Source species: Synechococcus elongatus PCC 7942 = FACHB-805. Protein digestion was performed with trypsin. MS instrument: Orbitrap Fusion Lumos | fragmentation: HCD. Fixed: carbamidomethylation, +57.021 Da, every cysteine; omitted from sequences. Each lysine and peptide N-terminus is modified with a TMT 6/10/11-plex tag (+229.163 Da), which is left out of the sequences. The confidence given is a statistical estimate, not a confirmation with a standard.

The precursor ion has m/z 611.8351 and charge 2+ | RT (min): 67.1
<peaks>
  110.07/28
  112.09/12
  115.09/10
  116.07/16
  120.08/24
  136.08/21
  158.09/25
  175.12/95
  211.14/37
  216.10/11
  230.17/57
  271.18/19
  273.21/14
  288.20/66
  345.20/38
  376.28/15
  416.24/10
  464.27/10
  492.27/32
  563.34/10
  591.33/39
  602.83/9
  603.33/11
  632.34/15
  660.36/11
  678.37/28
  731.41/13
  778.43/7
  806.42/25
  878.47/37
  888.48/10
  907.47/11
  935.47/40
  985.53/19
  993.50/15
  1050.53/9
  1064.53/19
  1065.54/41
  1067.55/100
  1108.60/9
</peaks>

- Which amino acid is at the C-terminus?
  Arginine [R].

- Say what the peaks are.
  112.09 = imm(R-NH3), 120.08 = imm(F), 158.09 = y1-NH3, 175.12 = y1, 216.10 = SQ internal, 230.17 = tag ion, 271.18 = y2-NH3, 288.20 = y2, 345.20 = b1, 464.27 = a2, 492.27 = b2, 563.34 = a3, 591.33 = b3, 602.83 = parent-H2O(2+), 603.33 = parent-H2O(2+) isotope, 632.34 = y5, 660.36 = b4-H2O, 678.37 = b4, 731.41 = y6, 778.43 = a5, 806.42 = b5, 878.47 = y7, 907.47 = a6, 935.47 = b6

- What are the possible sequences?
  DFVSQELR, high, 99%

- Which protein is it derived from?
  Photosystem II D2 protein (psbD1, P11005), residues 297 to 304; it is shared, with other genes numbering 1.

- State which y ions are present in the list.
  y1, y2, y5, y6 and y7.

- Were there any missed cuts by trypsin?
  No.

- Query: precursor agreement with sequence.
  Theory gives m/z 611.8351; the error is then 0.0 ppm.